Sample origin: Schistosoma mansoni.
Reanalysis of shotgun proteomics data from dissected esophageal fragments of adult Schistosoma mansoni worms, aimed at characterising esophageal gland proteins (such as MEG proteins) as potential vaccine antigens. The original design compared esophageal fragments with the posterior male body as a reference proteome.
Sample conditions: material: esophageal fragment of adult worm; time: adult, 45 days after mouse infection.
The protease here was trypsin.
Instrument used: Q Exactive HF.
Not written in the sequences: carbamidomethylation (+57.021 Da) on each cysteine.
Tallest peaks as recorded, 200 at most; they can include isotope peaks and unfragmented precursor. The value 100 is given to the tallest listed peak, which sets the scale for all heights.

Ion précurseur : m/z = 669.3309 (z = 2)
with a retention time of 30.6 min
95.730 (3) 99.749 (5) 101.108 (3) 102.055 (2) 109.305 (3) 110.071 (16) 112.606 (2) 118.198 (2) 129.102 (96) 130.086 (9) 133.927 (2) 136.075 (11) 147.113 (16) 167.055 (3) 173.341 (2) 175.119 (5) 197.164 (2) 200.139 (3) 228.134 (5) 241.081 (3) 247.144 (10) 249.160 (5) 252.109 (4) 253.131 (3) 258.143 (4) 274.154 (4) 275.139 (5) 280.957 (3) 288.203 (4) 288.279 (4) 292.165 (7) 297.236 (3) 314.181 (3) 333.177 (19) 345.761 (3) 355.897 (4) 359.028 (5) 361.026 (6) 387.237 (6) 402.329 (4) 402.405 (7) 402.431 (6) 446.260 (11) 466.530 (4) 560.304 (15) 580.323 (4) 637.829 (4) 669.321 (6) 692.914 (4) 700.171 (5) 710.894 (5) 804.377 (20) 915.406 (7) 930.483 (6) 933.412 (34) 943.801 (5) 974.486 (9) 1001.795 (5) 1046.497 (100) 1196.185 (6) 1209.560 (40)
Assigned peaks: 147.11 = y1+ +K, 333.18 = y3+ +GE, 446.26 = y4+ +L, 560.30 = y5+ +N, 804.38 = y7+ +ED, 933.41 = y8+ +E, 1046.50 = y9+ +L, 1209.56 = y10+ +Y, 292.17 = b2+ +KY, 129.10 = y1-H2O+, 130.09 = y1-NH3+, 258.14 = y2-H2O+, 915.41 = y8-H2O+, 274.15 = b2-H2O+, 275.14 = b2-NH3+, 387.24 = b3-H2O+, 101.11 = a1+, 200.14 = internal-NL-CO, 228.13 = internal-NL, 102.06 = immonium E, 136.08 = immonium Y
What it could be:
  KYLEEDNLGEK - 0.99
Modified residues: none
Share of listed intensity explained: 69%
Measured neutral mass: 1336.647 Da
Order taken from the database: E5-D6, G9-E10